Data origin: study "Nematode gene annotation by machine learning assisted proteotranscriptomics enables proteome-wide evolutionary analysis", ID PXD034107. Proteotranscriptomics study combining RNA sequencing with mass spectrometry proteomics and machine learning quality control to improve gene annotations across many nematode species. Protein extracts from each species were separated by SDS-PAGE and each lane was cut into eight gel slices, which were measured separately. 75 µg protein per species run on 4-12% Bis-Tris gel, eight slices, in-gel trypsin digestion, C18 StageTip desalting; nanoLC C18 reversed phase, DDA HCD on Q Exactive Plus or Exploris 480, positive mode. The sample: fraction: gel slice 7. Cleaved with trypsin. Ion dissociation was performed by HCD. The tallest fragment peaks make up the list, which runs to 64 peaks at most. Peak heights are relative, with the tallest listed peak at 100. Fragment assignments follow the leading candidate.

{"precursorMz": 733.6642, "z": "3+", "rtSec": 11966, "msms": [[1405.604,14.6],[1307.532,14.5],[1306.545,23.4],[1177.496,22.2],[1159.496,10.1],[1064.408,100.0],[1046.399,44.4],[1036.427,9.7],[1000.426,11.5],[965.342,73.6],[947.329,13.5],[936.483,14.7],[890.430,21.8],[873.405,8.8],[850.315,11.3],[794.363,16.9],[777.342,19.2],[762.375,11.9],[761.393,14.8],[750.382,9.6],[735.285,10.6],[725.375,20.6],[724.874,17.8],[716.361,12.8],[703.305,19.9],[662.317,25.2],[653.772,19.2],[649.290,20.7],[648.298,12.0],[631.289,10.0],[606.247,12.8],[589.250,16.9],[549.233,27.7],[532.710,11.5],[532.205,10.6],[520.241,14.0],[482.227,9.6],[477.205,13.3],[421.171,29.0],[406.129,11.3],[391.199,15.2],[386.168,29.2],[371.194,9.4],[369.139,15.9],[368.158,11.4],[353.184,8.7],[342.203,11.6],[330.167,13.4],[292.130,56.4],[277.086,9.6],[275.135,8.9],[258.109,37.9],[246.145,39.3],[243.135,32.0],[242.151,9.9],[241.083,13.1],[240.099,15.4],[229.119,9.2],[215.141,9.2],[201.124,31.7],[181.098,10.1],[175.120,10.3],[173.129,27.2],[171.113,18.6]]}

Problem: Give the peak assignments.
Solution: y(3) +LGG (246.145), y(7) (794.363), b(2) +TL (215.141), b(6) (735.285), b(7) +D (850.315), b(8) +D (965.342), b(9) +V (1064.408), b(10) +I (1177.496), b(11) +E (1306.545), b(12) +V (1405.604), y(7)-NH3 (777.342), b(8)-H2O (947.329), b(9)-H2O (1046.399), b(10)-H2O (1159.496), int(VIE) (342.203), int(EQL-H2O) (353.184), int(QEQ-H2O) (368.158), int(EQL) (371.194), int(QEQ) (386.168), int(VYQ) (391.199), int(EM[Oxidation]E) (406.129), int(YQE) (421.171), int(EVYQ) (520.241), int(YQEQ) (549.233)

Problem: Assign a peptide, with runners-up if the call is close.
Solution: TLEM[Oxidation]EDDDVIEVYQEQLGG
Estimated confidence: 98%

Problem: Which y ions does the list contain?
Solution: y3 and y7.